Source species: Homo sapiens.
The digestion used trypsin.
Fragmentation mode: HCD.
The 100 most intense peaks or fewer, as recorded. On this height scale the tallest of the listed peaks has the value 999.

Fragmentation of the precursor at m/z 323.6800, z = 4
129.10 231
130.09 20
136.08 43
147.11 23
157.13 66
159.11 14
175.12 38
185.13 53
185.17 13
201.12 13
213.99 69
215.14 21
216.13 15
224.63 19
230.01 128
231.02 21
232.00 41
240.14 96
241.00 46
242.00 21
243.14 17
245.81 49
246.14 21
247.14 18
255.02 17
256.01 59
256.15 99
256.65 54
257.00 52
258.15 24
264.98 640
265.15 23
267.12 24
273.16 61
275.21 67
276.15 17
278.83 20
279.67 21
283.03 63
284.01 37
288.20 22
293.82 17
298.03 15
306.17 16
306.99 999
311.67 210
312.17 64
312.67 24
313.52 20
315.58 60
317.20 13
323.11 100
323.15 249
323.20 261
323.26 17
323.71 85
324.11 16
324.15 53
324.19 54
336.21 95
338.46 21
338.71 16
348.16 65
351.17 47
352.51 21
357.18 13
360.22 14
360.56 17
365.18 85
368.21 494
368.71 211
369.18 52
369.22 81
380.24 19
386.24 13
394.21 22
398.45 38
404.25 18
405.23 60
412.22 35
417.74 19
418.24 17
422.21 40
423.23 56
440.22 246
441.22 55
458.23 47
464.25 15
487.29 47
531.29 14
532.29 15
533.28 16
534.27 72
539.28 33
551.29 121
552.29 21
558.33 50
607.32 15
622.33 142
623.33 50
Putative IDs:
1. EKEAVLAM[Oxidation]EKK [confident]
Mods: oxidation on M8; Formula: C55H98N14O19S; Theoretical neutral mass: 1290.6853 Da; Share of listed intensity explained: 36%; Bonds covered: 8 of 10; Protein: GTP-binding protein Rit1 (RIT1, Q92963); Location: 186-196; Species: Homo sapiens; Measured neutral mass: 1290.691 Da; Order not fixed by the main ion series: E1-K2, E3-A4
Peak identities: y_1-H2O 129.10 | y_1-NH3 130.09 | y_1 147.11 | b_2-H2O 240.14 | y_6+++ 245.81 | y_6+++ isotope 246.14 | b_2 258.15 | y_2 275.21 | y_4++ 276.15 | y_7+++ 278.83 | y_5-CH4SO++ 279.67 | y_5++ 311.67 | y_5++ isotope 312.17 | y_6-CH4SO++ 336.21 | y_6++ 368.21 | y_6++ isotope 368.71 | b_3-H2O 369.18 | y_3-H2O 386.24 | y_3 404.25 | y_7++ 417.74 | y_7++ isotope 418.24 | b_4-H2O 440.22 | b_4-H2O isotope 441.22 | b_4 458.23 | y_4-CH4SO 487.29 | y_4 551.29 | y_4 isotope 552.29 | y_5-CH4SO 558.33 | y_5 622.33 | y_5 isotope 623.33